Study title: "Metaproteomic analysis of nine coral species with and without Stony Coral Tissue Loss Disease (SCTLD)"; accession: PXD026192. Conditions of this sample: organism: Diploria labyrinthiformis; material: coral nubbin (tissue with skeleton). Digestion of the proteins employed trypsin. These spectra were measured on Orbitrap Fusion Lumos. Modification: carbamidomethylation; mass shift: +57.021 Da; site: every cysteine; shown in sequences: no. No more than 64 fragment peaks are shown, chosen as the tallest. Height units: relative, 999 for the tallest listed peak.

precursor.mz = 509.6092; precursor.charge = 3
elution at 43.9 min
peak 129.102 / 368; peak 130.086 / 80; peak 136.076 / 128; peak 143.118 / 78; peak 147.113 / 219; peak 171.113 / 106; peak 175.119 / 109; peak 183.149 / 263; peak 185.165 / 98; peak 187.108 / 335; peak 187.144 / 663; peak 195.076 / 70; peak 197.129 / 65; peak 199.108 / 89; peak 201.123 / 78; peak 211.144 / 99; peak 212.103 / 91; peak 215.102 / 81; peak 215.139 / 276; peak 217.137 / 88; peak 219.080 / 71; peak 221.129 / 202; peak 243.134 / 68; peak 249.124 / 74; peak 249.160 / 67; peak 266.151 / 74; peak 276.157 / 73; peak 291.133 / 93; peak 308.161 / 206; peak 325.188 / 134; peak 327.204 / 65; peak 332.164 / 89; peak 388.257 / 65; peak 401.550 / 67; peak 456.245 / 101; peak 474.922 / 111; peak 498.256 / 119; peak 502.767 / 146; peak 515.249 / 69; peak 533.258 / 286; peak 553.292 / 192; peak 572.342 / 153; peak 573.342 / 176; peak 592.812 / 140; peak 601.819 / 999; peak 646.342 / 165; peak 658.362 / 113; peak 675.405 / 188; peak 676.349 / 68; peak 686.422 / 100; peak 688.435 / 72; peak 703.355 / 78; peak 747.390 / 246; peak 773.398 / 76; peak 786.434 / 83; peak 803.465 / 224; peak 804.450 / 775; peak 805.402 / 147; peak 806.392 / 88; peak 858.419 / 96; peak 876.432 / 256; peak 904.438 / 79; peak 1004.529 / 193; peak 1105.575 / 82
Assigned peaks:
147.113	y1 +K
276.157	y2 +E
533.258	y4 +EQ
646.342	y5 +I
747.390	y6 +T
876.432	y7 +E
1004.529	y8 +K
502.767	y8^2
1105.575	y9 +T
553.292	y9^2
601.819	y10^2 +P
401.550	y10^3
658.362	y11^2 +L
212.103	b2 +NP
325.188	b3 +L
129.102	y1-18
130.086	y1-17
515.249	y4-18
858.419	y7-18
592.812	y10-18^2
195.076	b2-17
308.161	b3-17
327.204	int. PTK
456.245	int. PTKE
ID: NPLPTKETIEQEK 0.99
PTMs: none; Precursor mass error: +4.6 ppm; Bond coverage: 10 of 12; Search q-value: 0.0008; Measured neutral mass: 1525.806 Da